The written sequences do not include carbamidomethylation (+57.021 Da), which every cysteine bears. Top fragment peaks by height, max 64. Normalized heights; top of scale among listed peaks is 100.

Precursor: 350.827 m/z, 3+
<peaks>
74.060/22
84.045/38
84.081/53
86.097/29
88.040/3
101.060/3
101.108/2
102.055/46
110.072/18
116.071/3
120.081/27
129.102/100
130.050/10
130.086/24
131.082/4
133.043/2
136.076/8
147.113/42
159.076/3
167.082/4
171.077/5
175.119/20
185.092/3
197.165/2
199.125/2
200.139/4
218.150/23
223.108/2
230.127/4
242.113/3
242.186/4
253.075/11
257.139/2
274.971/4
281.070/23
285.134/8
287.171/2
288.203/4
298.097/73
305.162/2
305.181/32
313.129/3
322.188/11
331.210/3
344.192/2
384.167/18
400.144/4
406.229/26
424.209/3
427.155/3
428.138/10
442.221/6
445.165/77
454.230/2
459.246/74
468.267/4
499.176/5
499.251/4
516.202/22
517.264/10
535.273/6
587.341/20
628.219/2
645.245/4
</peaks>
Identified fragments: y1^2+ (74.06), imm. E-H2O (84.05), imm. K-NH3 (84.08), imm. K (101.11), imm. E (102.06), imm. H (110.07), imm. F (120.08), y1-H2O (129.10), y1-NH3 (130.09), int. SA-CO (131.08), a1 (133.04), y1 (147.11), int. SA (159.08), y2-H2O (200.14), y2 (218.15), int. HF-CO (257.14), int. HF (285.13), y3-H2O (287.17), b2 (298.10), y3 (305.18), y4 (406.23), b3-H2O (427.16), b3 (445.17), b4 (516.20), y5-H2O (517.26), y5 (535.27), b5 (645.25)
Assignment: CHFAETSAK
Certainty: 0.99
Also possible: n/a
Elemental formula: C44H67N13O15S | Calculated monoisotopic mass: 1049.4600 Da | Matched intensity: 68% | Cleavages seen: 7 of 8 | Neutral mass: 1049.459 Da | Order not shown by the fragments: C1-H2

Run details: Species of origin: Schistosoma mansoni. The sample: material: esophageal fragment; time: adult, 45 days after mouse infection. Digestion enzyme: trypsin.